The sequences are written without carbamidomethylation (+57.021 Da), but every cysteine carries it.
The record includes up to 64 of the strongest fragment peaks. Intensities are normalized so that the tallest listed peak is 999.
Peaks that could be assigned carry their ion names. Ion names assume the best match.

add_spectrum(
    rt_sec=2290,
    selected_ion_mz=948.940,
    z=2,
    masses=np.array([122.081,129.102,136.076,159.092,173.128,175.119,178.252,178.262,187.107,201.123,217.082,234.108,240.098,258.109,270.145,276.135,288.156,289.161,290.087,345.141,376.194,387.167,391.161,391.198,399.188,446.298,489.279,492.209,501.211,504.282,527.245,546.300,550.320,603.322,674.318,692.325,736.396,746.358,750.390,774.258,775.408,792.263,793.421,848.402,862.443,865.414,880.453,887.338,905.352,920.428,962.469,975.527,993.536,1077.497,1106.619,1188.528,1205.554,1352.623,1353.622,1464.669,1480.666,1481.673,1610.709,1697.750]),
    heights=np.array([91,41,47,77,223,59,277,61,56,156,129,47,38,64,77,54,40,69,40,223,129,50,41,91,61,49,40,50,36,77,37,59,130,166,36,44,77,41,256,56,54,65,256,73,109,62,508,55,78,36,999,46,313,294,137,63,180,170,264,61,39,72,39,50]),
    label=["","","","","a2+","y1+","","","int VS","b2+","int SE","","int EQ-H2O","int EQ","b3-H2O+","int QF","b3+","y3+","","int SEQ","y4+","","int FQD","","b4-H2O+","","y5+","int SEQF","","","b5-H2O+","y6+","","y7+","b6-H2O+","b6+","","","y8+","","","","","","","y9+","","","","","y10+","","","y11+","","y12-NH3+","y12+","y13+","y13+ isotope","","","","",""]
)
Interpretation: TVSEQFQDPDFGGLSGGR
Conf.: confident, 99%
Chemical formula: C81H121N23O30 | Calculated monoisotopic mass: 1895.8650 Da | Explained intensity: 56% | Bonds covered: 14 of 17 | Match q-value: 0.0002 | Taxon: Homo sapiens | Termini: one end was not made by the enzyme | Residues whose order the peaks leave open: T1-V2, E4-Q5

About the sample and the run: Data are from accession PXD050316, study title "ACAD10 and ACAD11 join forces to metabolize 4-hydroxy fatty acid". Derived from Homo sapiens. The sample: material: cell lysate affinity pull-down; extract: anti-HA pull-down. Digestion protease: trypsin. Fragmentation was carried out by HCD, with Orbitrap Fusion Lumos as the instrument.